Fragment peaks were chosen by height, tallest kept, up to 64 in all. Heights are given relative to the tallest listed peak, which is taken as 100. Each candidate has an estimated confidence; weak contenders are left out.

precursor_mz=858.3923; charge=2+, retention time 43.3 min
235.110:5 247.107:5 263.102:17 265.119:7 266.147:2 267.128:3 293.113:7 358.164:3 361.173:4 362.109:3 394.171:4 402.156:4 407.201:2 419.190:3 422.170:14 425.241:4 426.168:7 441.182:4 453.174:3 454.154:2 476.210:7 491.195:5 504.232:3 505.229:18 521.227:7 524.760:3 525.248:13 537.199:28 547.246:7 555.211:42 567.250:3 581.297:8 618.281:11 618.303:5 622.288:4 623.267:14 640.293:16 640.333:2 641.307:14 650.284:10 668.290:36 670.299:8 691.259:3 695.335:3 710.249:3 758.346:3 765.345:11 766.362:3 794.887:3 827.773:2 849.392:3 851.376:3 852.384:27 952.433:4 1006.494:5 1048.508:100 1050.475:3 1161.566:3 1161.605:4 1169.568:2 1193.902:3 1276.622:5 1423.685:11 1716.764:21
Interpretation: EYFDLPVSFAAGEDR (prob. 90%)
Modifications: none; Molecular formula: C78H110N18O26; Monoisotopic mass: 1714.7839 Da; Mass error: -8.0 ppm; Cleavages seen: 10 of 14; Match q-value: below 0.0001; Source protein: Tat pathway signal sequence domain protein (CCNA_03909, A0A0H3ID02); Location: 152-166; Organism: Caulobacter vibrioides; Measured neutral mass: 1714.770 Da; Residues the ladder does not order: E1-Y2, S8-F9, E13-R15
What each peak is: y3 419.190; y4 476.210; y5 547.246; y6 618.281; y8 852.384; y10 1048.508; y10++ 524.760; y11 1161.605; y11++ 581.297; y12 1276.622; y13 1423.685; b2 293.113; b4 555.211; b5 668.290; b6 765.345; b10 1169.568; y3-NH3 402.156; b3-H2O 422.170; b4-H2O 537.199; b5-H2O 650.284; a2 265.119; precursor-H2O++ 849.392; int. SF 235.110; int. FD 263.102; int. DLPV 425.241; int. YFD 426.168

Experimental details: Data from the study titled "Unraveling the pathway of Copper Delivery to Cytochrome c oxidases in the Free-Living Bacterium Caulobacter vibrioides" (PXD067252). Derived from Caulobacter vibrioides NA1000. Washed cell pellets lysed by pressure disruption with 0.01% SDS; FASP with DTT/iodoacetamide and overnight trypsin digestion; nanoElute C18 25 cm nano-LC coupled to timsTOF Pro, DDA-PASEF, Mascot search. Recorded for this sample: strain: NA1000; material: whole cells. The protein sample was treated with trypsin for digestion. Acquisition instrument: timsTOF Pro.